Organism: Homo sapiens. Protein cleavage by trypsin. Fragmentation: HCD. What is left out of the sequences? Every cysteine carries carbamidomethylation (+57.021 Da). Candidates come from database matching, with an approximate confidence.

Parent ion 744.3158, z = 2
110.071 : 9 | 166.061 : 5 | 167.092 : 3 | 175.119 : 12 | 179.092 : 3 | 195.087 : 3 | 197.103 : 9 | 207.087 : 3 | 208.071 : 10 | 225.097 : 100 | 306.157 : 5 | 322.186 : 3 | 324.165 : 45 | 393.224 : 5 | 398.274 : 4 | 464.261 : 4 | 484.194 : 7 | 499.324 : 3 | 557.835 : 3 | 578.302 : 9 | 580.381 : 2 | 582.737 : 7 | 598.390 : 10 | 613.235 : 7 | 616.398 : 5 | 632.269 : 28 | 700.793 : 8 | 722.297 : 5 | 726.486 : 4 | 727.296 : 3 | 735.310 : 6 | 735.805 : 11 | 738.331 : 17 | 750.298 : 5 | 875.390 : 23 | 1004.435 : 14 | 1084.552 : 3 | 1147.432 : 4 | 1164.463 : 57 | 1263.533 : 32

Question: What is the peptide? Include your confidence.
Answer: SHVCEHCNAAFR - 0.99

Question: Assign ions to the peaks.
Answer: 175.119 y1+ | 322.186 y2+ | 393.224 y3+ | 464.261 y4+ | 578.302 y5+ | 738.331 y6+ | 875.390 y7+ | 1004.435 y8+ | 1164.463 y9+ | 582.737 y9++ | 1263.533 y10+ | 632.269 y10++ | 700.793 y11++ | 225.097 b2+ | 324.165 b3+ | 484.194 b4+ | 613.235 b5+ | 750.298 b6+ | 1147.432 y9-NH3+ | 207.087 b2-H2O+ | 306.157 b3-H2O+ | 197.103 a2+ | 722.297 a6+ | 735.310 p-H2O++ | 735.805 p-NH3++ | 110.071 imm(H)

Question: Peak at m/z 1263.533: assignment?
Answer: mz=1263.533; ion=y10+; description=the last 10 residues (VCEHCNAAFR), charge 1+